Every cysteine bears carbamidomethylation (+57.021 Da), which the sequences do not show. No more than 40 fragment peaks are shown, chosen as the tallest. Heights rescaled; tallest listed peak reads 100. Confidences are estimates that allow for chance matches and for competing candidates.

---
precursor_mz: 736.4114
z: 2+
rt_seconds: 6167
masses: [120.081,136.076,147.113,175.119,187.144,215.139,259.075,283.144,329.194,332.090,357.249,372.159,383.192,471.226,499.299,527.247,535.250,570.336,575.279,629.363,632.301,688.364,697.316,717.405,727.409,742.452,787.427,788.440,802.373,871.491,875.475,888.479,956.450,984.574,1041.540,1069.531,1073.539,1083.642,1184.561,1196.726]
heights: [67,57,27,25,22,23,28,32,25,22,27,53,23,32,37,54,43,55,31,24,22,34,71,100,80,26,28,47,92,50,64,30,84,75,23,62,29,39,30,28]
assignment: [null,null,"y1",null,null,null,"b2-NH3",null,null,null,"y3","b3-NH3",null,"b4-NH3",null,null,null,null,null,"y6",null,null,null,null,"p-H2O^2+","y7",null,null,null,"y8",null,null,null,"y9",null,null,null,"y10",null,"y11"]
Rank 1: QM[Oxidation]IVIELGTNPLK
Probability: 99%
Molecular formula: C65H114N16O20S | Bonds covered: 8 of 12 | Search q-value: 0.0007 | From protein: Decorin (DCN, P07585) | Position in protein: 175-187 | Taxon: Homo sapiens | Observed mass: 1470.808 Da | Specificity: one end was not made by the enzyme | Order not fixed by the main ion series: Q1-M2, G8-N10, P11-L12

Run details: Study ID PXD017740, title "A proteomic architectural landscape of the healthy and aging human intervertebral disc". The sample was prepared from Homo sapiens. Conditions of this sample: material: intervertebral disc; extract: 4M guanidine hydrochloride extract, tryptic peptides; fraction: high pH reversed-phase fraction 2. Digest: trypsin. MS/MS on Orbitrap Fusion Lumos, fragmentation by HCD.